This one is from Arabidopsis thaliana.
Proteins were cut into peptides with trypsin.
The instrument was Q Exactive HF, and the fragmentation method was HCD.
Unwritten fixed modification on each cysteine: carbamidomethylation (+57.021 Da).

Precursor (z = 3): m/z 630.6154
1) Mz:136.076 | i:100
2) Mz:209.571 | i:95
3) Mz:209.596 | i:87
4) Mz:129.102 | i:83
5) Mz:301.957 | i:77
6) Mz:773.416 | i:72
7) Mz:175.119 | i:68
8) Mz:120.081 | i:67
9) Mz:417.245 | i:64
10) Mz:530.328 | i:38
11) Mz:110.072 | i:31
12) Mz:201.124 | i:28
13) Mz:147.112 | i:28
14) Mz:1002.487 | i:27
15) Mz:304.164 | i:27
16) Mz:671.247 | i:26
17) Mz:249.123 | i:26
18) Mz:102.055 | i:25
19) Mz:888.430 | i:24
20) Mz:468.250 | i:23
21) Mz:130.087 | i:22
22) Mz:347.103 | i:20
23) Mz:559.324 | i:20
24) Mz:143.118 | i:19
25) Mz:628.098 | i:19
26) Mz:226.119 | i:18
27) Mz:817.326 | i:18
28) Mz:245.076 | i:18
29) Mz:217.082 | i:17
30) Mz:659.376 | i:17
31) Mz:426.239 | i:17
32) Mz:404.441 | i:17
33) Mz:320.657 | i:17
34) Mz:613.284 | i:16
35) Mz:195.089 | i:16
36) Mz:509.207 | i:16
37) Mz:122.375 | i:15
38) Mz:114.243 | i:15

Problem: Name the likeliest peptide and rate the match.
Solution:
#1 EAADCAAQANDGGELLER: 0.99

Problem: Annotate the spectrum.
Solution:
  773.416 y7
  175.119 y1
  417.245 y3
  530.328 y4
  1002.487 y9
  304.164 y2
  671.247 b7-H2O
  102.055 a1
  888.430 y8
  347.103 int ADC
  817.326 b8
  659.376 y5